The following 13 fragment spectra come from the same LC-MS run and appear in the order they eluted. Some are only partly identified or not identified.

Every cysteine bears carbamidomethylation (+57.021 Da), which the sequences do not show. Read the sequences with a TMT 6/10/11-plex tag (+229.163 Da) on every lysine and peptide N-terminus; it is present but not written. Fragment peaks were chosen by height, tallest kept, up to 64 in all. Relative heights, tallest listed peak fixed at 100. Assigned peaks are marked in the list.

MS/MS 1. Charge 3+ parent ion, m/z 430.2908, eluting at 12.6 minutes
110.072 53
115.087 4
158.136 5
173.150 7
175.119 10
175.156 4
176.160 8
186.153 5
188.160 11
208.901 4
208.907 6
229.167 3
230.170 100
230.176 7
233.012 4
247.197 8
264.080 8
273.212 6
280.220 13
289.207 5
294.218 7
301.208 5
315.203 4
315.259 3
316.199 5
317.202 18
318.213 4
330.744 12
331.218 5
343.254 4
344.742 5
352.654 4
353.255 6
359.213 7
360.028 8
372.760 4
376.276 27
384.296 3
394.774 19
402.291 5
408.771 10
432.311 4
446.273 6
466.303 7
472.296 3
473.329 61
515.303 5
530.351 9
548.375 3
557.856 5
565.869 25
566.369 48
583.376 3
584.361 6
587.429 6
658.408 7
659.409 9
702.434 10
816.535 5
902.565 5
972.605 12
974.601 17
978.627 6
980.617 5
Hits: unknown

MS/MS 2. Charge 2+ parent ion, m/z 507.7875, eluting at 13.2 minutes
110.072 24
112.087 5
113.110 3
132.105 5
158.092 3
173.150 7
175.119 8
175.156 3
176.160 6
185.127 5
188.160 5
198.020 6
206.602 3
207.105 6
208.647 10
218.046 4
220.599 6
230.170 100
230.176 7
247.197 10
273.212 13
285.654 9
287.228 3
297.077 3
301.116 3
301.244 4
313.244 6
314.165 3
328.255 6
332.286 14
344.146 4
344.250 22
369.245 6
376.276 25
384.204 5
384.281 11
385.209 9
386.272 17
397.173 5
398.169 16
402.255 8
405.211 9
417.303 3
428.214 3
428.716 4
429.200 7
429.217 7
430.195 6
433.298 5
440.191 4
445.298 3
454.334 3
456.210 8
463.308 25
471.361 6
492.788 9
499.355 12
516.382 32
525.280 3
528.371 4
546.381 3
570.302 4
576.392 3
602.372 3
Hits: no peptide assigned

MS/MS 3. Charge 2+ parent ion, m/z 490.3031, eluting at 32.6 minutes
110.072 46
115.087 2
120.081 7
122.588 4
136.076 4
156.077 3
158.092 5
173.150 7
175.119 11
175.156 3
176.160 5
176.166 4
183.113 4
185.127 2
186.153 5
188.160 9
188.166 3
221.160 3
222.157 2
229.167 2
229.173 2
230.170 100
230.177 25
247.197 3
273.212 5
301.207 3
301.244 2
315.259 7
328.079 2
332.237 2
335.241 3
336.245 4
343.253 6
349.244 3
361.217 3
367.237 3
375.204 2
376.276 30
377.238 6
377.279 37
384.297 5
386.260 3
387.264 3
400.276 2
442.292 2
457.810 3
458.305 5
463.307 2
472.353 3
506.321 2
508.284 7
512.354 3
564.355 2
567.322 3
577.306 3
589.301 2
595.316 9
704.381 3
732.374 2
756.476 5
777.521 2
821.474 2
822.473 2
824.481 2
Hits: none found

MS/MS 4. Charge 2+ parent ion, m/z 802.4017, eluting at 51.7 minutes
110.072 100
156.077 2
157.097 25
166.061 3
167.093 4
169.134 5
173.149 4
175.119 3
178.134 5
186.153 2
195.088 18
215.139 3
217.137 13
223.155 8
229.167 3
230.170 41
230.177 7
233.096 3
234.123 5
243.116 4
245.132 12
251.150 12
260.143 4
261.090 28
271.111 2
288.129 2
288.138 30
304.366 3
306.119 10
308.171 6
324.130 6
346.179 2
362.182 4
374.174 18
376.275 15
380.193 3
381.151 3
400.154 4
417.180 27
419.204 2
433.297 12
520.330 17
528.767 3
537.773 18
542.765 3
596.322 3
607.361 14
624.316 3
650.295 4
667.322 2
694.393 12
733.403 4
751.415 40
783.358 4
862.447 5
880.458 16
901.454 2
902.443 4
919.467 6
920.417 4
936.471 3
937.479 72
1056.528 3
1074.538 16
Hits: not identified

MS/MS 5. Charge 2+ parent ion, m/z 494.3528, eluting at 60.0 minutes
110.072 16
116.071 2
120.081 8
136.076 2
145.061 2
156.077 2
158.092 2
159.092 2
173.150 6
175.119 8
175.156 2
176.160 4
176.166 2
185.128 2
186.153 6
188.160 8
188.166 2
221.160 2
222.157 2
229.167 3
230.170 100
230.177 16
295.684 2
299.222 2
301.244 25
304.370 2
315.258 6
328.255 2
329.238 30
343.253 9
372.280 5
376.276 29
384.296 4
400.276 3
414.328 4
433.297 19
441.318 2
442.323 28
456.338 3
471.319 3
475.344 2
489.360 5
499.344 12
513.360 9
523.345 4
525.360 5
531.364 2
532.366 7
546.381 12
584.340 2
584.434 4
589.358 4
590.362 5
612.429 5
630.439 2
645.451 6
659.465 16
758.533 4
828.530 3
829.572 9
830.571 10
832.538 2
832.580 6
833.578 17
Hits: no confident match

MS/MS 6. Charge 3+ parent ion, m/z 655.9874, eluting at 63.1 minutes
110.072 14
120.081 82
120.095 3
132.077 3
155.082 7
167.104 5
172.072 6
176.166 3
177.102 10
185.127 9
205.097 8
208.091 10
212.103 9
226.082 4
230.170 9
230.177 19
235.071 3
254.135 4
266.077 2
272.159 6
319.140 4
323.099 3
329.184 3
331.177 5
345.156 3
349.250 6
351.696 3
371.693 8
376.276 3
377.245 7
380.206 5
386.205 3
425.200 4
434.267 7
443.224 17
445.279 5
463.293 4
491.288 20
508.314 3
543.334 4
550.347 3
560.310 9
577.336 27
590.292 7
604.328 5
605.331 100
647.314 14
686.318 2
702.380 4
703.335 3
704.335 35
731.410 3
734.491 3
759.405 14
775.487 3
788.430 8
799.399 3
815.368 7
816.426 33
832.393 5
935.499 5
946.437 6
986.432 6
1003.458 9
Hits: no confident match

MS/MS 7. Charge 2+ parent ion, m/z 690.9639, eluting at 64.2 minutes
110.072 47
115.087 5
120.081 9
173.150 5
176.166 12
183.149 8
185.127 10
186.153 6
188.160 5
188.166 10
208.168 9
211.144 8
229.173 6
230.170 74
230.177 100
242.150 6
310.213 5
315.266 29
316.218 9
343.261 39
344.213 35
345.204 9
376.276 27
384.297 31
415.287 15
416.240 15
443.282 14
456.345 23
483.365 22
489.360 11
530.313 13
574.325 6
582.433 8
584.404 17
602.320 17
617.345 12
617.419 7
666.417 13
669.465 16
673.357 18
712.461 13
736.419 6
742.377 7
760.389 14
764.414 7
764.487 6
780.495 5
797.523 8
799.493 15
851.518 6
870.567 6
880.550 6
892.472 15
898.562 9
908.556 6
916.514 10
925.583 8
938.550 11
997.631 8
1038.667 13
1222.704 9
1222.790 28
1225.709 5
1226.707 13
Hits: unassigned
Some peaks fit a peptide that may have been co-isolated: NVSSFQLK (2+, m/z 690.92): y1 376.28, b2 443.28, y2 489.36, b3 530.31, b4 617.35, y3 617.42, b5 764.41, y4 764.49, y5 851.52, b6 892.47, y6 938.55

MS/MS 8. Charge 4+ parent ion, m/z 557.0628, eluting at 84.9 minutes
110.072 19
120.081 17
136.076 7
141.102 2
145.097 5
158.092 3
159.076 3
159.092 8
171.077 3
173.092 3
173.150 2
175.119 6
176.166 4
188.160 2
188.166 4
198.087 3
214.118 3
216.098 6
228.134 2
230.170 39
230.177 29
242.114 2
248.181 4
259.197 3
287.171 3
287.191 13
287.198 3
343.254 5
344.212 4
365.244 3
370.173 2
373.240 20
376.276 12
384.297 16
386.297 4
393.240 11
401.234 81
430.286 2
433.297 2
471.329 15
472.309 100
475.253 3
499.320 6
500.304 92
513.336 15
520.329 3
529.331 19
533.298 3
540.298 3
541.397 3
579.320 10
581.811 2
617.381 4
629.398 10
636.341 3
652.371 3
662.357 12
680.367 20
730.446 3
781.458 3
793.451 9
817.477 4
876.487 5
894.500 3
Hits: unknown

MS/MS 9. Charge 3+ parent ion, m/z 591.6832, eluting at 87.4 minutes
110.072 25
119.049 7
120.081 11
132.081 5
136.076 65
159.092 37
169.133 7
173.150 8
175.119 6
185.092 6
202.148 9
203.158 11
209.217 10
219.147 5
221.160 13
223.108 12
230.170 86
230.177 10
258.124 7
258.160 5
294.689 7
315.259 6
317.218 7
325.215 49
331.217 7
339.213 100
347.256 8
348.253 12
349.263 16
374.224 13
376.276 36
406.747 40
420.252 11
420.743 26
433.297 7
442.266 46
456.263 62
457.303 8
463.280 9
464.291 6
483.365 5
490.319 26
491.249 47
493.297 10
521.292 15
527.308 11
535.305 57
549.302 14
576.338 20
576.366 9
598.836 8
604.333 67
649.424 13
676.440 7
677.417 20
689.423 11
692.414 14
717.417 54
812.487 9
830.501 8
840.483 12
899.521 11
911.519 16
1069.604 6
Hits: no confident match

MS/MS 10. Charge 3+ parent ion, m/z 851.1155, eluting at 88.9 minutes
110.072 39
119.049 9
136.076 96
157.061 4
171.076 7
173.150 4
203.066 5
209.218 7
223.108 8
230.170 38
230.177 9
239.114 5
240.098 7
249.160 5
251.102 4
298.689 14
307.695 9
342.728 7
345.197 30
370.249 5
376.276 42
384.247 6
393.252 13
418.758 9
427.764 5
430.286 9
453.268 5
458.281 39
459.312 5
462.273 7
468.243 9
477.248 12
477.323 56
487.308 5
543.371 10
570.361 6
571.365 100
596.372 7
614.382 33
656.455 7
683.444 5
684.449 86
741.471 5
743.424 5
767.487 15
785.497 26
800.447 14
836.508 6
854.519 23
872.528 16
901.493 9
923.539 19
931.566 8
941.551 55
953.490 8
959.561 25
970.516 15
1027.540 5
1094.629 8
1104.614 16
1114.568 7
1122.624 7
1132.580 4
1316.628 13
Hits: none found

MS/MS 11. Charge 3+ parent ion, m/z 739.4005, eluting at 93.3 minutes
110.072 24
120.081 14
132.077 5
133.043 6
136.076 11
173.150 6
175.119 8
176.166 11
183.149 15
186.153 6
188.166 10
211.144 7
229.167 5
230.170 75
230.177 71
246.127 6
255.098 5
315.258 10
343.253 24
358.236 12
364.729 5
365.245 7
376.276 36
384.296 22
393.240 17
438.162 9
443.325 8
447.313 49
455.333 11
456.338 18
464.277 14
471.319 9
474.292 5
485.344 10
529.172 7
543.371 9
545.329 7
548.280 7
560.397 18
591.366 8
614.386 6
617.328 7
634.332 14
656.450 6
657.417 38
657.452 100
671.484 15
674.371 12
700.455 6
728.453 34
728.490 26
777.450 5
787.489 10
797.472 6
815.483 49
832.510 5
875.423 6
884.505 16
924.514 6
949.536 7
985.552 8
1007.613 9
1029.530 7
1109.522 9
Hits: no confident match

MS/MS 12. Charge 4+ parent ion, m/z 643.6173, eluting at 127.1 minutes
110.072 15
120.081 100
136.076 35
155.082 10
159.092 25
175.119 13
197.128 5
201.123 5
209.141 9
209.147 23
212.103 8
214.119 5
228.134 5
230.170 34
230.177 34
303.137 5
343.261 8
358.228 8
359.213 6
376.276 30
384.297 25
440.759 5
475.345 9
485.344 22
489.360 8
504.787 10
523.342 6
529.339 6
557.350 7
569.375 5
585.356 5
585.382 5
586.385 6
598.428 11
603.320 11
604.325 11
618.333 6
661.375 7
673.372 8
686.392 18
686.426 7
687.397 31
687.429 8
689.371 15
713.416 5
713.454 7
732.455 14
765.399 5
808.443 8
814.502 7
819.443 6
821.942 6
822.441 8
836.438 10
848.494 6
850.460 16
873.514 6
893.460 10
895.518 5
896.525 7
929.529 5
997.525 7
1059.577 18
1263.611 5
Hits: not identified

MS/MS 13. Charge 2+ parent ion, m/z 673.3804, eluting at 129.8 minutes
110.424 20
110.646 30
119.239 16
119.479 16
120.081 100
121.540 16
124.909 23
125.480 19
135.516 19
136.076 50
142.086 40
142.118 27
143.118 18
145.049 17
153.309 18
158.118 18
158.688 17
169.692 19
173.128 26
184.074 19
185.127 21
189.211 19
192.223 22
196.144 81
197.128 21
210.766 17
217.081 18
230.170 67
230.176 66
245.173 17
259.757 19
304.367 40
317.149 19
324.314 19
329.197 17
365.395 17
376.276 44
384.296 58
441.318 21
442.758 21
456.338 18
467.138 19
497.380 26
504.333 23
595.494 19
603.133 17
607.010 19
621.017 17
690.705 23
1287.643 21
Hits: unassigned

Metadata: Origin (species): Homo sapiens. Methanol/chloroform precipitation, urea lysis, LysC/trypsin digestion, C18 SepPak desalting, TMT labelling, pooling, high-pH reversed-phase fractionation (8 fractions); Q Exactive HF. Digestion of the proteins employed trypsin. Acquisition: HCD on Q Exactive HF.